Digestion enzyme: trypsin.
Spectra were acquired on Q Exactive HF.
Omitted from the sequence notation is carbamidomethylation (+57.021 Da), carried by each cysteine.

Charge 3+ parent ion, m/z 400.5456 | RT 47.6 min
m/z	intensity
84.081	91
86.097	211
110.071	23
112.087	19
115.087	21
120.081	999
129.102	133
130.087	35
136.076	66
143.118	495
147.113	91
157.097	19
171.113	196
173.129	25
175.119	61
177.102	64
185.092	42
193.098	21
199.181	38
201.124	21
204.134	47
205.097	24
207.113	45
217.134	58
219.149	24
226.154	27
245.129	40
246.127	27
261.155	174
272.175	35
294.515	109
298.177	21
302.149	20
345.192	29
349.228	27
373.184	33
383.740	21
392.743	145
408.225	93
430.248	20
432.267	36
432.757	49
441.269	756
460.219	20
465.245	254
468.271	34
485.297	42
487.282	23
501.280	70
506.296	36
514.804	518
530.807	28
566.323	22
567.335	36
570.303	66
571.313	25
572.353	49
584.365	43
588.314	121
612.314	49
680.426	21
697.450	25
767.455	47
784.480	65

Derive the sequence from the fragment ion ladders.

Charge 3+ and m/z 400.5456 put the neutral mass of the precursor at 1198.615 Da.

The y series is read from the C-terminus and starts from water plus a proton (19.018):
y1 147.113: +128.095 = K
y2 204.134: +57.021 = G
y3 261.155: +57.021 = G
y4 408.225: +147.070 = F
y5 465.245: +57.020 = G
y6 612.314: +147.069 = F
The whole peptide (MH+) lies 587.31 above the last y ion, matching unidentified residues

Reading the b ions from the N-terminus, with a proton (1.007) as the start:
b2 226.154: +225.147 = a mass that would fit K + P
b4 430.248: +204.094 = a mass that would fit F + G
b5 501.280: +71.032 = A
b6 588.314: +87.034 = S

These singly charged ions give only part of the sequence: {225.147}{204.094}ASFGFGGK.

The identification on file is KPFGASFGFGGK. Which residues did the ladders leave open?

KP weighs 225.148, for the gap of 225.147.
FG weighs 204.090, for the gap of 204.094.
Peptide mass: 1198.613 Da (calculated).

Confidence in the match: high, 99%
Fragment annotation:
84.081 Imm-K-NH3
120.081 Imm-F
129.102 y1-H2O
130.087 y1-NH3
147.113 y1
204.134 y2
207.113 b4-NH3++
226.154 b2
261.155 y3
302.149 internal PFG
373.184 internal PFGA
408.225 y4
430.248 b4
460.219 internal PFGAS
465.245 y5
501.280 b5
570.303 b6-H2O
588.314 b6
612.314 y6